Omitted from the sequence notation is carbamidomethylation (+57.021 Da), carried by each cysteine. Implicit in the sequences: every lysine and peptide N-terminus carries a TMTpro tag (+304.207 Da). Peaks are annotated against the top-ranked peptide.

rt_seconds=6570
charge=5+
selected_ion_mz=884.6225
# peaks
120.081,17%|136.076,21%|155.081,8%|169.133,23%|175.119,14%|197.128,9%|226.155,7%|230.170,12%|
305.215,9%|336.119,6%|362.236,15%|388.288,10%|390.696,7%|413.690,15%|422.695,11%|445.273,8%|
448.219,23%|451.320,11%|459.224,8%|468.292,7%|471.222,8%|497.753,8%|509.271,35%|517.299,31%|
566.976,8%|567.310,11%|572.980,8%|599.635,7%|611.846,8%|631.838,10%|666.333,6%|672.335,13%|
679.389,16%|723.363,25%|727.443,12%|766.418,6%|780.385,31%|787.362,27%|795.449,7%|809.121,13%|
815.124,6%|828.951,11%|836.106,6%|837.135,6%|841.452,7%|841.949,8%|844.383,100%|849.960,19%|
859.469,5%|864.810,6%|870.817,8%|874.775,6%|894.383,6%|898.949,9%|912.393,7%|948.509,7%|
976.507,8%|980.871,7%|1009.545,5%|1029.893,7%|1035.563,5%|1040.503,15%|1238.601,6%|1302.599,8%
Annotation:
175.119	y1
468.292	y4
679.389	y6
517.299	y9^2
898.949	y17^2
599.635	y17^3
362.236	b1
509.271	b2
672.335	b3
787.362	b4
844.383	b5
1040.503	b7
1302.599	b9
849.960	y17-98^2
445.273	b2-64
723.363	b4-64
780.385	b5-64
976.507	b7-64
1238.601	b9-64
155.081	GP internal
169.133	PV-28 internal
197.128	PV internal
336.119	YDG internal
459.224	PVFD internal
120.081	imm(F)
136.076	imm(Y)
305.215	whole tag
Shortlist:
* GM(+15.99)YDGPVFDLTTT(+79.97)PKGGT(+79.97)PAGSARGS(+79.97)PTRPNPPVR, 40%
* GM(+15.99)YDGPVFDLT(+79.97)TTPKGGT(+79.97)PAGSARGS(+79.97)PTRPNPPVR, 10%
* GM(+15.99)YDGPVFDLTT(+79.97)TPKGGT(+79.97)PAGSARGS(+79.97)PTRPNPPVR, 10%
* GM(+15.99)YDGPVFDLTTT(+79.97)PKGGT(+79.97)PAGS(+79.97)ARGSPTRPNPPVR, 5%
* none of these, 35%
Measured neutral mass: 4418.076 Da

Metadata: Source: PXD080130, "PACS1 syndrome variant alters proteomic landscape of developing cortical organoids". Sample origin: Homo sapiens. Conditions of this sample: material: cortical organoids. Proteolysis was carried out with trypsin. Fragmentation: HCD; instrument: Orbitrap Fusion Lumos.